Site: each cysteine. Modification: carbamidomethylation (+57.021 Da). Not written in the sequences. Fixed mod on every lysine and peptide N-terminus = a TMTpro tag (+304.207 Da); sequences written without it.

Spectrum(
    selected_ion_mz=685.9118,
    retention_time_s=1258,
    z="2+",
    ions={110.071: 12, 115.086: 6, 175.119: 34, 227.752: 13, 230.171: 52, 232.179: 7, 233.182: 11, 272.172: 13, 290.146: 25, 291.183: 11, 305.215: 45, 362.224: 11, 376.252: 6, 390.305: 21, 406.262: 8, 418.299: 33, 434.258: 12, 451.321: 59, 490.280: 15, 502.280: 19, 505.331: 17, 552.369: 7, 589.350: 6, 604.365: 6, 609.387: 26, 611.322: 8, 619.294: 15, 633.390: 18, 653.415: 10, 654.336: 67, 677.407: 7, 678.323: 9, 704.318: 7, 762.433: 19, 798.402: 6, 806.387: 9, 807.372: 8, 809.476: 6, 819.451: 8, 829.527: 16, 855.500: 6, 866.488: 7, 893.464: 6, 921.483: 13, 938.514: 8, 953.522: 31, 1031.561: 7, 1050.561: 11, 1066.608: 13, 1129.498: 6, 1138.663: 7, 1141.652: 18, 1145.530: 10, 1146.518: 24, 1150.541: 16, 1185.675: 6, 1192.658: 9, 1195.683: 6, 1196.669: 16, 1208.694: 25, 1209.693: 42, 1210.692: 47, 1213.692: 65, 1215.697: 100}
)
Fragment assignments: 305.215 whole tag, 390.305 a1, 418.299 b1, 451.321 y1, 505.331 b2, 552.369 y2, 609.387 y3, 633.390 b4, 762.433 b5, 809.476 y5, 819.451 b6, 866.488 y6, 953.522 y7
Sequence: ISGAEGTK, firm
Elemental formula: C47[13C]14H105N11[15N]4O19
Backbone bonds with an ion: 7 of 7
Protein: Endophilin-A3 (SH3GL3, Q99963)
Protein positions: 21-28
Taxon: Homo sapiens
Neutral mass: 1369.809 Da
Order not shown by the fragments: none

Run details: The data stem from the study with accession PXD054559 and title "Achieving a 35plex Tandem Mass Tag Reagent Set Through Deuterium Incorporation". The sample material stems from Homo sapiens. Sample conditions: material: cells. Enzymatic digestion was performed using trypsin. The experiment used HCD for fragmentation.